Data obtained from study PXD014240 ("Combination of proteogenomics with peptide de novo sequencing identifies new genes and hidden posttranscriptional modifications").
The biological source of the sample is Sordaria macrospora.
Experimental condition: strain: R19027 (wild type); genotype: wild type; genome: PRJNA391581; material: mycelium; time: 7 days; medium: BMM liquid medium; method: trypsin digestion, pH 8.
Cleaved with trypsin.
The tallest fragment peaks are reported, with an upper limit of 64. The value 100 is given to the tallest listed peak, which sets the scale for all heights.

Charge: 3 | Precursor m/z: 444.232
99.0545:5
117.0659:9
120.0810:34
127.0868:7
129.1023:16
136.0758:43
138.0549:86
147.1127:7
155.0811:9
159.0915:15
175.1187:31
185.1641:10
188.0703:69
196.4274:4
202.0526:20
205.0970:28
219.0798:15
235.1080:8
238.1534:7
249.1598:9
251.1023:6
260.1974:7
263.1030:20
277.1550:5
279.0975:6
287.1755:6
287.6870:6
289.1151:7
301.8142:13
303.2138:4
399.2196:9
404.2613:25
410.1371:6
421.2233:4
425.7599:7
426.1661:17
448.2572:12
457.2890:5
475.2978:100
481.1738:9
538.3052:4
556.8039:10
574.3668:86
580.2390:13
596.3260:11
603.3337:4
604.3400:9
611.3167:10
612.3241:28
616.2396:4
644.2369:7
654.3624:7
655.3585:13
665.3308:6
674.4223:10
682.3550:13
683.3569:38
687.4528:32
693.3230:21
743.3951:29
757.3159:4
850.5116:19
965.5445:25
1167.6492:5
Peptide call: AM[Oxidation]FDYLVATKR (99%)
Share of listed intensity explained: 53%
Bonds covered: 9 of 10
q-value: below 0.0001
Protein: Aconitate hydratase, mitochondrial (SMACR_03518, A0A8S9A201)
Protein positions: 306-316
Organism: Sordaria macrospora
Measured neutral mass: 1329.674 Da
Residues whose order the peaks leave open: A1-M2
Annotated peaks: 120.0810 is imm F; 136.0758 is imm Y; 155.0811 is b2-CH4SO; 175.1187 is y1; 219.0798 is b2; 235.1080 is FD-CO internal; 238.1534 is y4++; 249.1598 is YL-CO internal; 251.1023 is DY-CO internal; 263.1030 is FD internal; 277.1550 is YL internal; 279.0975 is DY internal; 287.6870 is y5++; 303.2138 is y2; 404.2613 is y3; 410.1371 is M[Oxidation]FD internal; 425.7599 is y7++; 426.1661 is FDY internal; 457.2890 is y4-H2O; 475.2978 is y4; 481.1738 is b4; 556.8039 is y9++; 574.3668 is y5; 580.2390 is b5-CH4SO; 616.2396 is a5; 644.2369 is b5; 687.4528 is y6; 693.3230 is b6-CH4SO; 757.3159 is b6; 850.5116 is y7; 965.5445 is y8